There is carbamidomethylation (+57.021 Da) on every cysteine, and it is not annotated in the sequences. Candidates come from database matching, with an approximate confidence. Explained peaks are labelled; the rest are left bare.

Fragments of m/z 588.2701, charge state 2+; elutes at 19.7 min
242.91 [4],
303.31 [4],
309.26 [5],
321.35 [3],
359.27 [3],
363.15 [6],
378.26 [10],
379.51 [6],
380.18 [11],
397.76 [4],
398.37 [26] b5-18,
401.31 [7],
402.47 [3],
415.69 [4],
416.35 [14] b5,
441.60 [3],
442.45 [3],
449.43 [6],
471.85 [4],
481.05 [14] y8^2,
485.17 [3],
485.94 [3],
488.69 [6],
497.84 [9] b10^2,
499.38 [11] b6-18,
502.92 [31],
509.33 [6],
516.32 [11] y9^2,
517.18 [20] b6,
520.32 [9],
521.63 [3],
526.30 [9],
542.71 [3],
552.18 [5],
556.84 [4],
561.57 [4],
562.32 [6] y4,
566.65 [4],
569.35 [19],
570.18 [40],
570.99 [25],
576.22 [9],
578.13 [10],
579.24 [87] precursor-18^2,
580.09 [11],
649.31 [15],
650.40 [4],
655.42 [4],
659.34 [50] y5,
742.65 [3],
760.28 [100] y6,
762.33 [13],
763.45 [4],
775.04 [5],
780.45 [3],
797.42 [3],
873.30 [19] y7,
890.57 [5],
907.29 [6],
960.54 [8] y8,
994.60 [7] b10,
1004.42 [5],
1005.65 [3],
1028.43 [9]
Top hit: GSASITPHDQY
Confidence in the match: 99%
Intensity explained: 51%
Bonds covered: 7 of 10
Residues whose order the peaks leave open: G1-S2, H8-Q10

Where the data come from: Source organism: Verticillium longisporum. The sample: strain: Vl43; material: culture supernatant (exoproteome); medium: simulated xylem medium; time: 4 days in test medium after 4 days pre-culture. Digestion enzyme: trypsin. Note that the data were acquired on LTQ Orbitrap Velos with CID fragmentation. Low-resolution MS/MS; allow 0.5 m/z on fragment masses.